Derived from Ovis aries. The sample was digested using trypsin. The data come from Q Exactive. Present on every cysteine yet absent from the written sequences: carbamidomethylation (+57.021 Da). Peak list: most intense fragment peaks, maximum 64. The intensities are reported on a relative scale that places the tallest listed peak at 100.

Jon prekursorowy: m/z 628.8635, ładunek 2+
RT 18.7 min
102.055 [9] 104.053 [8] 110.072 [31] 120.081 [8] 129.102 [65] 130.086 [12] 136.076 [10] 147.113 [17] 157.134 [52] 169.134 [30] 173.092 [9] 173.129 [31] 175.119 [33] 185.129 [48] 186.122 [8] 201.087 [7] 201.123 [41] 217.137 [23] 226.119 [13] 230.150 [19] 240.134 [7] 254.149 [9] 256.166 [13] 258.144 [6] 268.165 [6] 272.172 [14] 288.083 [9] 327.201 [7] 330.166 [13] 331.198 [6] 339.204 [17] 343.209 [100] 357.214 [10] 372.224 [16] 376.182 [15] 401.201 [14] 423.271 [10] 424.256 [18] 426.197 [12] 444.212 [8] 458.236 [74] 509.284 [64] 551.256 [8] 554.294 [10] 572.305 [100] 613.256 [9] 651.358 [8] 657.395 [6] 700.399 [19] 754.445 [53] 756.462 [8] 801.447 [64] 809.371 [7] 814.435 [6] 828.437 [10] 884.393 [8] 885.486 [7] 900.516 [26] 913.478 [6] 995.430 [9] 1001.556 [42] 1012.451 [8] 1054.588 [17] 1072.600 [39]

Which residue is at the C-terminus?
K, lysine.

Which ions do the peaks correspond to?
y1-H2O+ 129.102
y1-NH3+ 130.086
y1+ 147.113
a2+ 157.134
b2+ 185.129
internal PVG 254.149
b3+ 256.166
internal TKP 327.201
b4-H2O+ 339.204
b4+ 357.214
y4+ 376.182
internal PVGGD 426.197
y6-H2O+ 554.294
y6+ 572.305
y7+ 700.399
y8+ 801.447
y9+ 900.516
y10+ 1001.556
y11-H2O+ 1054.588
y11+ 1072.600

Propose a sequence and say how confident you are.
ALATVTKPVGGDK (99%)

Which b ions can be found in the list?
b2, b3 and b4.